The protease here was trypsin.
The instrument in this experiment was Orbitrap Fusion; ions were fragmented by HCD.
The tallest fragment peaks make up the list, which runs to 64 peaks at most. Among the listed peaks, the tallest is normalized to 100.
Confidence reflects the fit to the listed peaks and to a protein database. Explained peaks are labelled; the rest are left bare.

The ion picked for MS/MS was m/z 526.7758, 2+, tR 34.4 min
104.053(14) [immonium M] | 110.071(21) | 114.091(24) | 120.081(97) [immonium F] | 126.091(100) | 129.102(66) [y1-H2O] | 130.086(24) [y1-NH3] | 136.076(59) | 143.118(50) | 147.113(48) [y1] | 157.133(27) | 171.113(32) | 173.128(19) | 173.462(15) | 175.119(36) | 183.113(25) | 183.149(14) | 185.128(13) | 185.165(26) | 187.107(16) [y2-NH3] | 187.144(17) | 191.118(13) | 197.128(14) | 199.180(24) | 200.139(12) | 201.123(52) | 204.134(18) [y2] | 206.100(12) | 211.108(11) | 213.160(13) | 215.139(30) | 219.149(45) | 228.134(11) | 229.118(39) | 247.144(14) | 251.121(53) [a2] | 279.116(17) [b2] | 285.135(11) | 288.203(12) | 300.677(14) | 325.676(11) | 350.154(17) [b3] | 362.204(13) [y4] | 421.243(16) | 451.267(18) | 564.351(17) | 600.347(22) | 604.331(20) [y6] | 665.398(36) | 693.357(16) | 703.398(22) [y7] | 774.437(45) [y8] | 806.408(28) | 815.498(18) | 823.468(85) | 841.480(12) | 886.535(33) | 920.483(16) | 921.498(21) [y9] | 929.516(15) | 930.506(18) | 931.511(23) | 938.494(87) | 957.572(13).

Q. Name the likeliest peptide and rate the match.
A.
* MFAVIETGGK 0.99

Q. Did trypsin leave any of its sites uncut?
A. Zero missed sites.

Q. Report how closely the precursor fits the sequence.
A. By calculation the m/z is 526.7759, which means an error of -0.2 ppm.

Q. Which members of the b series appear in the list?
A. b2 and b3.